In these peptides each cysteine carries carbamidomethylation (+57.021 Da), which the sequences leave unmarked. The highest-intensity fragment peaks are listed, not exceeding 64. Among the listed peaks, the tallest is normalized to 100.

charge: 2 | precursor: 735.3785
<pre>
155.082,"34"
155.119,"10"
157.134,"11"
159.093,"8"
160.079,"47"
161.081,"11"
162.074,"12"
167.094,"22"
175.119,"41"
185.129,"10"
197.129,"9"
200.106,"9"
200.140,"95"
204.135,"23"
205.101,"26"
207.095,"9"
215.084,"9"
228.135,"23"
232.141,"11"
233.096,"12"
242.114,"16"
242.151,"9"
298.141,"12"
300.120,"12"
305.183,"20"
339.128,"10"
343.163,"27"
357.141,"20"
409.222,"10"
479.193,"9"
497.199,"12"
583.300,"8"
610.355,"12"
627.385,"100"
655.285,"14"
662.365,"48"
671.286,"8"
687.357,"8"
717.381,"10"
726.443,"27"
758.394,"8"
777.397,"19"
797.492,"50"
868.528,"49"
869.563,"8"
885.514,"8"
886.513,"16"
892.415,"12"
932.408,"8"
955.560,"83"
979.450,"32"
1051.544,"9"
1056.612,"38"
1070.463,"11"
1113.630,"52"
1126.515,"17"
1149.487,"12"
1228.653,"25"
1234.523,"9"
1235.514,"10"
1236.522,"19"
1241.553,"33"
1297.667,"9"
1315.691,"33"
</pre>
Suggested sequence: GPSDGTSAAVPLLER
Posterior probability: 90%
Modifications: none | Elemental formula: C62H104N18O23 | Error: -6.6 ppm | Intensity explained: 44% | Backbone bonds with an ion: 9 of 14 | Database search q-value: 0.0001 | Precursor neutral mass: 1468.742 Da
Marked peaks:
155.082,b2
175.119,y1
197.129,internal VP
242.114,b3
242.151,internal AAV
300.120,internal PSD
339.128,b4-H2O
357.141,b4
497.199,b6-H2O
610.355,y5-NH3
627.385,y5
797.492,y7
868.528,y8
955.560,y9
1056.612,y10
1113.630,y11
1228.653,y12
1297.667,y13-H2O
1315.691,y13

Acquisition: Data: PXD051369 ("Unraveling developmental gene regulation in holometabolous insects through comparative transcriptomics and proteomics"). The sample originates from Bombyx mori. Sample details: material: whole animal; time: pupa, day 3 post-pupation; stage: pupa. The digesting enzyme was trypsin. Setup: Orbitrap Exploris 480, HCD.